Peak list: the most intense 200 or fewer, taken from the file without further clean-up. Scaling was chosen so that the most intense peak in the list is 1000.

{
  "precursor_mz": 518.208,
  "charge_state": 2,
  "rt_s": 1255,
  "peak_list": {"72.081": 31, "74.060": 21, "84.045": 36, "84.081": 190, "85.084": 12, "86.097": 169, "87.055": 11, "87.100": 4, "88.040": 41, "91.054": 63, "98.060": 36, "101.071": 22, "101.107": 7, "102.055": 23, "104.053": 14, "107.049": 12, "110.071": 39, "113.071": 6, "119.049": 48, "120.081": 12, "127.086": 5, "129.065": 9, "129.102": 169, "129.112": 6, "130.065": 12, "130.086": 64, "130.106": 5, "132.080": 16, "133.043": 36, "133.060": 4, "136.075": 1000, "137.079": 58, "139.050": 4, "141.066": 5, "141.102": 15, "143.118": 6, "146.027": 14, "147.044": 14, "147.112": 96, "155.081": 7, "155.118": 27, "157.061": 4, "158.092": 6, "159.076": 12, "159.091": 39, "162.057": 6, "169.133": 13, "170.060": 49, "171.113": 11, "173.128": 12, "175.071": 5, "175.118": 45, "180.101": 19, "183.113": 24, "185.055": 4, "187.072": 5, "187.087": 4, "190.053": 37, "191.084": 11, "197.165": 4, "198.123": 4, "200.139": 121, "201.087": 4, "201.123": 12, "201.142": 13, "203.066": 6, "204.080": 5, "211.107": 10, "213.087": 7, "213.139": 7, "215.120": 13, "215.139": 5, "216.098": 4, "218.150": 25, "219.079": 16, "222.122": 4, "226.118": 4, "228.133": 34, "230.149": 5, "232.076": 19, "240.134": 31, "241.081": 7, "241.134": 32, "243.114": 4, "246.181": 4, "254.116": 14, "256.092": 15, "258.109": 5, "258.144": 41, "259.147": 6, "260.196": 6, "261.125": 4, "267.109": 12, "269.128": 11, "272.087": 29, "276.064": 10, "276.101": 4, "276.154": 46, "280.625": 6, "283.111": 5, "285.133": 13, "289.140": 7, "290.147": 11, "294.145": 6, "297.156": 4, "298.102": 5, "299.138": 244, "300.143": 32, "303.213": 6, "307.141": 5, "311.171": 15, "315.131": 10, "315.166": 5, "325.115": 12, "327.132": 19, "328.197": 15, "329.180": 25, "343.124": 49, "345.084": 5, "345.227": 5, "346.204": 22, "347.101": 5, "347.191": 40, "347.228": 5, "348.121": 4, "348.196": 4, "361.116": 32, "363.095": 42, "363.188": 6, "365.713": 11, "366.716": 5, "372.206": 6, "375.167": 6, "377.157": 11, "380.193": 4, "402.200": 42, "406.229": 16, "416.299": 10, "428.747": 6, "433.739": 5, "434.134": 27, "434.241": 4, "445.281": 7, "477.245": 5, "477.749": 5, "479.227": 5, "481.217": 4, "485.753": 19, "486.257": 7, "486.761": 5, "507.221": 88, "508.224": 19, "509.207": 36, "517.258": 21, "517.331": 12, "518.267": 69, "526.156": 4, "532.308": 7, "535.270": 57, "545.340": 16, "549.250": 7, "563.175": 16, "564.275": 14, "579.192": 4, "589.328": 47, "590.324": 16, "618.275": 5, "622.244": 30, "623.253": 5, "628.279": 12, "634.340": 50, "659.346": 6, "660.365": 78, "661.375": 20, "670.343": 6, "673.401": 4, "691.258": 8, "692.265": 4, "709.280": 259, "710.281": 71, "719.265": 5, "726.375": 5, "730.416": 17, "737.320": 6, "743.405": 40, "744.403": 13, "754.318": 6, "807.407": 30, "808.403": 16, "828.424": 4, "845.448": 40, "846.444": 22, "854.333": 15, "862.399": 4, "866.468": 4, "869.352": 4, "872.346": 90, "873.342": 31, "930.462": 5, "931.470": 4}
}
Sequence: YYSDC(cam)AEK, probability 0.99
Calculated monoisotopic mass: 1034.4015 Da | Share of listed intensity explained: 55% | Backbone bonds with an ion: 7 of 7 | Residues the ladder does not order: none
Fragment assignments: immonium Y = 136.075 | y6 = 709.280 | a2 = 299.138 | immonium K-NH3 = 84.081 | y1-H2O = 129.102 | y1 = 147.112 | y7 = 872.346 | y4 = 507.221 | y6 13C = 710.281 | y1-NH3 = 130.086 | immonium Y 13C = 137.079 | y2 = 276.154 | int(SDC(cam)) = 363.095 | immonium D = 88.040 | y2-H2O = 258.144 | y3 = 347.191 | immonium C(cam) = 133.043 | p-H2O²⁺ = 509.207 | immonium E-H2O = 84.045 | int(C(cam)AE) = 361.116 | a2 13C = 300.143 | y7 13C = 873.342 | y5 = 622.244 | int(SDC(cam)A) = 434.134 | y3-H2O = 329.180 | immonium E = 102.055 | b2 = 327.132 | int(C(cam)A) = 232.076 | y4 13C = 508.224 | y7-H2O = 854.333 | y4²⁺ = 254.116 | immonium K-NH3 13C = 85.084 | int(DC(cam)) = 276.064 | immonium K = 101.107 | int(SD) = 203.066 | y2-H2O 13C = 259.147 | int(DC(cam)A) = 347.101 | y5 13C = 623.253 | int(C(cam)A-CO) = 204.080 | int(SD-CO) = 175.071 | int(SDC(cam)-H2O) = 345.084 | int(AE) = 201.087 | y3 13C = 348.196 | int(YSDC(cam)) = 526.156 | int(SD-H2O) = 185.055

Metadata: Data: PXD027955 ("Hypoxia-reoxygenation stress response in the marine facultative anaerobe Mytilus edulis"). The sample comes from Mytilus edulis. The study tests how isolated mitochondria of the blue mussel respond to acute hypoxia-reoxygenation stress (10 min anoxia then 15 min reoxygenation) compared with normoxic controls. Enriched mitochondrial phosphoproteins were analysed by label-free LC-MS/MS in five biological replicates per condition. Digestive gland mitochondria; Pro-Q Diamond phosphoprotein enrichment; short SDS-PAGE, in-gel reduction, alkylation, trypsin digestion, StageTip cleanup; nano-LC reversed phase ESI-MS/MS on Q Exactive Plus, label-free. Protein cleavage by trypsin.